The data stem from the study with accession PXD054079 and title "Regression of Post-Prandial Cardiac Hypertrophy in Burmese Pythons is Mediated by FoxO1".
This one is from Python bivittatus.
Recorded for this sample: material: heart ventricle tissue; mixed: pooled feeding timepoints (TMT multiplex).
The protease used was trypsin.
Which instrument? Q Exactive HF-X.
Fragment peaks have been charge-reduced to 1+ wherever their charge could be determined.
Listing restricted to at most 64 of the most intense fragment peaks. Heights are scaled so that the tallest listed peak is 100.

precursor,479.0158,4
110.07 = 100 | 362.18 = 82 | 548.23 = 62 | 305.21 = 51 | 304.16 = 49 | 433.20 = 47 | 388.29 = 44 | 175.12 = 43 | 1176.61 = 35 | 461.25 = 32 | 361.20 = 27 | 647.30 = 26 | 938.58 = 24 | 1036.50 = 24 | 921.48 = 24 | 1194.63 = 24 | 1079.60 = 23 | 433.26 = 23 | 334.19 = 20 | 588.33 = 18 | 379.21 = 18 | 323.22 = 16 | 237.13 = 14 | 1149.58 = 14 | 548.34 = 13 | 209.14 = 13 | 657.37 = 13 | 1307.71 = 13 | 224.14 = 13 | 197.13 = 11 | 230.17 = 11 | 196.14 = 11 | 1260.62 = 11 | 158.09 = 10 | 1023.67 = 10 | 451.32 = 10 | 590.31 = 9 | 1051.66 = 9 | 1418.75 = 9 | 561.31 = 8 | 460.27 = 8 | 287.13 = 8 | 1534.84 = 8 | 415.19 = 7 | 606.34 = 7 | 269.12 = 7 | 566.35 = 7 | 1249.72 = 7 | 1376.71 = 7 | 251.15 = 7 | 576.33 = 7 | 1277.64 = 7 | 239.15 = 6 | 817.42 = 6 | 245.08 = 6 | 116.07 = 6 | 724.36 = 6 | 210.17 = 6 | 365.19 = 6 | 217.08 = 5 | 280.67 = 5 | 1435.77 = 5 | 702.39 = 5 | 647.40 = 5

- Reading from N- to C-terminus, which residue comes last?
  Arginine (R).

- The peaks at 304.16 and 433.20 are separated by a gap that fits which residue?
  Difference 129.04, in line with glutamate (E) (residue mass 129.04).

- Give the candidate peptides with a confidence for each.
  QLHVQIDK(tmtpro)VDEER, 99%

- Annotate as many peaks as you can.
  imm. H: 110.07
y1-NH3: 158.09
y1: 175.12
int. HV-CO: 209.14
int. DE-CO: 217.08
b2-H2O: 224.14
int. HV: 237.13
int. DE: 245.08
int. LH: 251.15
y2-NH3: 287.13
y2: 304.16
tag ion: 305.21
b3-H2O: 361.20
b3-NH3: 362.18
int. HVQ: 365.19
b3: 379.21
y3-H2O: 415.19
y3: 433.20
b4-H2O: 460.27
b4-NH3: 461.25
y4: 548.23
int. DK(tmtpro): 548.34
b5-H2O: 588.33
b5: 606.34
y5: 647.30
int. DK(tmtpro)V: 647.40
b6-NH3: 702.39
b7-NH3: 817.42
y6: 1079.60
y7-H2O: 1176.61
y7: 1194.63
b8-NH3: 1249.72
y8: 1307.71
y9-NH3: 1418.75
y9: 1435.77
y10: 1534.84

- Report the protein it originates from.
  Troponin I, cardiac muscle (TNNI3, A0A9F2WJI2), residues 132 to 144.

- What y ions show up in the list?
  y1, y2, y3, y4, y5, y6, y7, y8, y9 and y10.

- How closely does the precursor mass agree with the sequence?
  Expected m/z 479.0157; deviation +0.1 ppm.

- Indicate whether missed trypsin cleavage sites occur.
  The count is 1, after K8.